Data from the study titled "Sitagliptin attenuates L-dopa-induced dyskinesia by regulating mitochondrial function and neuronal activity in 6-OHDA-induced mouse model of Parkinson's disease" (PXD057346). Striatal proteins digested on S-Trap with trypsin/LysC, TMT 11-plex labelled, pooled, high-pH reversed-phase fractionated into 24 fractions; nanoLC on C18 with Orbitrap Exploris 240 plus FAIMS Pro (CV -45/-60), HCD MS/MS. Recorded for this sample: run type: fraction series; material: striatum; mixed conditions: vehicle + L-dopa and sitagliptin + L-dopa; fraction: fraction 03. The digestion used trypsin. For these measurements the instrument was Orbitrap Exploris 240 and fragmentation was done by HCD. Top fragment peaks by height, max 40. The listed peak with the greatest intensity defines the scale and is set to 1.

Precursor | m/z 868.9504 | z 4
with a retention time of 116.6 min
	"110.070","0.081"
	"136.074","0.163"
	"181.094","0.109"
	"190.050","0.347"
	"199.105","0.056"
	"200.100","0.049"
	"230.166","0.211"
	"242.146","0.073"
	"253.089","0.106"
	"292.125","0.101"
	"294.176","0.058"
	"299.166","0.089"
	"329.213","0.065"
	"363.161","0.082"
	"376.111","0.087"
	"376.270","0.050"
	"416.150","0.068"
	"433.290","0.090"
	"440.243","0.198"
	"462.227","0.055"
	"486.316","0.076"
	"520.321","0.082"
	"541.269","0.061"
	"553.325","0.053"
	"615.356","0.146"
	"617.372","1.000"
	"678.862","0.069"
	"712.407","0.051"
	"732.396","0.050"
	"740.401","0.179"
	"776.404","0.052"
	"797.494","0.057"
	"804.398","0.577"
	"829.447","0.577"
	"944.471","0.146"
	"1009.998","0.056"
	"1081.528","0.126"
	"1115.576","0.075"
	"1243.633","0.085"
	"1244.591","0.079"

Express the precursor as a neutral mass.
The m/z less the proton mass (1.00728), all multiplied by 4, is 3471.772 Da.

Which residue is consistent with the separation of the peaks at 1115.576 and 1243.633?
The gap is 128.057, which matches glutamine (Q), residue mass 128.059.

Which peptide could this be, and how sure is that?
(+42.01)-M(+15.99)EGAK(+229.16)PTLQLVYQAVQALYHDPDPSGK(+229.16) (confident)

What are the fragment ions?
y4	617.37
b5	804.40
y6	829.45
b1	190.05
cleaved tag	230.17
int. PTLQ	440.24
b5-CH4SO	740.40
immonium Y	136.07
y7	944.47
int. EGAK(+229.16)	615.36
y8	1081.53
int. PT-H2O	181.09
int. HD	253.09
int. YQ	292.13
y2	433.29
int. QAV	299.17
b3	376.11
b9	1243.63
y3	520.32
int. YQA	363.16
immonium H	110.07
y9	1244.59
int. GAK(+229.16)	486.32
b8	1115.58
int. LQ	242.15
b10++	678.86
int. YHD	416.15
y8++	541.27
int. PT	199.11
int. VYQA	462.23
int. PTLQL	553.33
a5	776.40
y1	376.27
y5	732.40
int. QA	200.10

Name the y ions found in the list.
y1, y2, y3, y4, y5, y6, y7, y8 and y9.

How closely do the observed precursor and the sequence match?
The calculated m/z is 868.9601, so the error is -11.2 ppm.